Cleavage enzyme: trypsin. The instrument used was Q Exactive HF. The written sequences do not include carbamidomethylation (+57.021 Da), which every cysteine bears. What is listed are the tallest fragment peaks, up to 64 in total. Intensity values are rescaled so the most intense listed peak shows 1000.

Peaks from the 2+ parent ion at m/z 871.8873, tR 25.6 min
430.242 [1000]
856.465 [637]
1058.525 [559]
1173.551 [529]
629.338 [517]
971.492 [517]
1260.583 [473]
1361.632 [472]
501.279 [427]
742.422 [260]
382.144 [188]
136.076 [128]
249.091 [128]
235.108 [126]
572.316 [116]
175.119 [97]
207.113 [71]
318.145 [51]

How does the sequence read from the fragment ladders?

Charge 2+ and m/z 871.8873 put the neutral mass of the precursor at 1741.760 Da.

y ladder, starting at 19.018 for water plus a proton, read from the C-terminus:
y1 175.119: +156.101 = R
y ion 430.242: +255.123 = an open gap
y ion 501.279: +71.037 = A
y ion 572.316: +71.037 = A
y ion 629.338: +57.022 = G
y ion 742.422: +113.084 = L/I
y ion 856.465: +114.043 = N
y ion 971.492: +115.027 = D
y ion 1058.525: +87.033 = S
y ion 1173.551: +115.026 = a gap consistent with D
y ion 1260.583: +87.032 = S
y ion 1361.632: +101.049 = T
MH+ exceeds the last y ion by 381.14, corresponding to an open gap

We read the b series from the N-terminus, starting from a proton (1.007):
b2 235.108: +234.101 = maybe A + Y, or F + S, or H + P; order not shown
b3 382.144: +147.036 = M(+15.99)

That gives [gap 234.101]M(ox)TS[gap 115.026]SDNLGAA[gap 255.123]R; these steps do not settle the rest. I and L are not distinguished.

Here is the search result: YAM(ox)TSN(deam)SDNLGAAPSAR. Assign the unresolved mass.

YA accounts for the 234.101 gap (calc. 234.100).
N(deam) accounts for the 115.026 gap (calc. 115.027).
PSA accounts for the 255.123 gap (calc. 255.122).
Peptide mass: 1741.758 Da (calculated).

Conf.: firm, 99%
Peak identities: 136.076 is Imm-Y | 175.119 is y1 | 207.113 is a2 | 235.108 is b2 | 249.091 is int M(ox)T | 318.145 is b3-CH4SO | 382.144 is b3 | 430.242 is y4 | 501.279 is y5 | 572.316 is y6 | 629.338 is y7 | 742.422 is y8 | 856.465 is y9 | 971.492 is y10 | 1058.525 is y11 | 1173.551 is y12 | 1260.583 is y13 | 1361.632 is y14